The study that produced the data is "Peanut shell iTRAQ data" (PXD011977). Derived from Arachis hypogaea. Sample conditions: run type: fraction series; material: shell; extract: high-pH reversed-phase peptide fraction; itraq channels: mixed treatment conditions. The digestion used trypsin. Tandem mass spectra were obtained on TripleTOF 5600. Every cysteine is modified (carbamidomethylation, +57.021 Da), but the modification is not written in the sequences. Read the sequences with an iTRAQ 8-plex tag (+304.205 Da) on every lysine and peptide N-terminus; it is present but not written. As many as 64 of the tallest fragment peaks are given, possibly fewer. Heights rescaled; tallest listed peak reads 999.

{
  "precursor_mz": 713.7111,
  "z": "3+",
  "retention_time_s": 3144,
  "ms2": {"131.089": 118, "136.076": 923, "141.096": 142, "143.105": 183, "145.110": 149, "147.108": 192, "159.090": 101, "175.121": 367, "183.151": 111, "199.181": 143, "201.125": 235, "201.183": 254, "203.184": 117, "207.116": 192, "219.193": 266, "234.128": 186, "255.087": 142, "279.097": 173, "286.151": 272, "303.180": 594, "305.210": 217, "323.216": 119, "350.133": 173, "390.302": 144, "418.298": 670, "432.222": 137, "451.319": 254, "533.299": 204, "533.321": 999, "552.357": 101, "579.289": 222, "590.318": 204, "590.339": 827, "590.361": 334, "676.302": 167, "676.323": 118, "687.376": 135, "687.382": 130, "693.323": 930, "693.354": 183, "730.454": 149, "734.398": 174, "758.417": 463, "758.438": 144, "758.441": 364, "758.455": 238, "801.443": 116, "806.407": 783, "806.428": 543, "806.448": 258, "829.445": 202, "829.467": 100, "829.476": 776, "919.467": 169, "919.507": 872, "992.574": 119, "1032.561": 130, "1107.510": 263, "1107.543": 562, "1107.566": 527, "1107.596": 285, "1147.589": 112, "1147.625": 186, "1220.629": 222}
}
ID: IDGPAAYDILINFEQR
Estimated probability: 0.65
Lower-ranked matches: VEGPAAYDILINFEQR, probability 0.35
Observed mass: 2138.111 Da
Fragment ions under the best match: b2 533.321, y5 693.323, immonium Y 136.076, y7 919.507, b3 590.339, y6 806.407, b6 829.476, b1 418.298, y2 303.180, b8 1107.566, y1 175.121, y2-17 286.151, y4 579.289, b9 1220.629, y9 1147.625, internal YD 279.097, internal AYD 350.133, y5-17 676.302, a1 390.302, b5 758.438, y3 432.222